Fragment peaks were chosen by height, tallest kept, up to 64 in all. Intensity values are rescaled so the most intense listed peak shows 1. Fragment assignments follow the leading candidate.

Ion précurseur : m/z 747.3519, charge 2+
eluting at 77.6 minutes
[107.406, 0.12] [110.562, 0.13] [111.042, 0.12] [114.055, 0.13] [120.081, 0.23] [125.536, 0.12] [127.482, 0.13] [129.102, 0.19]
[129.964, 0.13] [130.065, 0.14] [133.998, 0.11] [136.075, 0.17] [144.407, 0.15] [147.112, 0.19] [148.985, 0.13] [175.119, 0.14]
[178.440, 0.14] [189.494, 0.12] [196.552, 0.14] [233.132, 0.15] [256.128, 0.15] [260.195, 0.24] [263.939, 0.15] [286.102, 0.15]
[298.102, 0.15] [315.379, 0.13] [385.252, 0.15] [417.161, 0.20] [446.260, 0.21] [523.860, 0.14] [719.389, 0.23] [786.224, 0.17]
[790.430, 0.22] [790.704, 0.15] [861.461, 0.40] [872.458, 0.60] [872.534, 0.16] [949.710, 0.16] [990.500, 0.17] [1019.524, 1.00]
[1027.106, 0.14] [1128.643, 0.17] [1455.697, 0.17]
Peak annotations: [(861.461, "y9+"), (260.195, "y2+"), (719.389, "y7+"), (790.430, "y8+"), (446.260, "y4+"), (417.161, "b4+"), (129.102, "y1-H2O+"), (147.112, "y1+"), (990.500, "y10+"), (298.102, "b3-H2O+"), (114.055, "b1+")]
Candidate: (+42.01)-ASDTSEAASSVADLK (confidence 99%)
Theoretical neutral mass: 1492.6893 Da
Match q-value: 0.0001
Protein match: Ubiquitin-like modifier-activating enzyme ATG7 (ATG7, A0A671W3V5)
Observed mass: 1492.689 Da
Residues whose order the peaks leave open: S2-T4, S9-V11, A12-D13

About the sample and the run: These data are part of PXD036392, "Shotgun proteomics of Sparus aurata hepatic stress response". Sample source (organism): Sparus aurata. Sample details: material: liver; trial: net handling; time: 45 days. The proteins had been digested by trypsin. These spectra were measured on Q Exactive.